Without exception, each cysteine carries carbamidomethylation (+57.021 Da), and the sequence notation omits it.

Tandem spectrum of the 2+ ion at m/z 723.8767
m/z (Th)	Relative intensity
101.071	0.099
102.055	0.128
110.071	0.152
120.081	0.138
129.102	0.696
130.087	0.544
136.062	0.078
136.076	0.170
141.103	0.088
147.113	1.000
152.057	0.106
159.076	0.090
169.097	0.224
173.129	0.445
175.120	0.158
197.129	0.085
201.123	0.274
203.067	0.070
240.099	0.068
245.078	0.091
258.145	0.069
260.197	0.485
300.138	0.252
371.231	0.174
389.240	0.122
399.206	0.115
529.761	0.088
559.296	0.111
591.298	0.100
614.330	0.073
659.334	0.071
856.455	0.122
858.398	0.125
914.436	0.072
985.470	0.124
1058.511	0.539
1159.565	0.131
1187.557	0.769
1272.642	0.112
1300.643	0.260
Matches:
1. SLEQRELSDELK | 99%
Molecular formula: C60H103N17O24
Theoretical neutral mass: 1445.7362 Da
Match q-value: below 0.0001
Peaks accounted for: 101.071 Imm-Q | 102.055 Imm-E | 129.102 y(1)-H2O+ | 130.087 y(1)-NH3+ | 147.113 y(1)+ | 173.129 a(2)+ | 201.123 b(2)+ | 203.067 internal SD | 245.078 internal DE | 260.197 y(2)+ | 371.231 y(3)-H2O+ | 389.240 y(3)+ | 529.761 b(9)++ | 559.296 y(9)++ | 591.298 y(5)+ | 614.330 b(5)+ | 856.455 b(7)+ | 1058.511 b(9)+ | 1159.565 a(10)+ | 1187.557 b(10)+ | 1272.642 a(11)+ | 1300.643 b(11)+

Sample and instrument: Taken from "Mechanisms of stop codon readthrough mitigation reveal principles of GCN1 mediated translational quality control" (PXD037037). The study covers Caenorhabditis elegans and Homo sapiens. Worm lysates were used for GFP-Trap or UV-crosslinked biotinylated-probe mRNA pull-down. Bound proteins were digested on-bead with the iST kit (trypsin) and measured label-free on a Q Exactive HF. The proteins had been digested by trypsin. The measurements used Q Exactive HF as the mass spectrometer and HCD for fragmentation.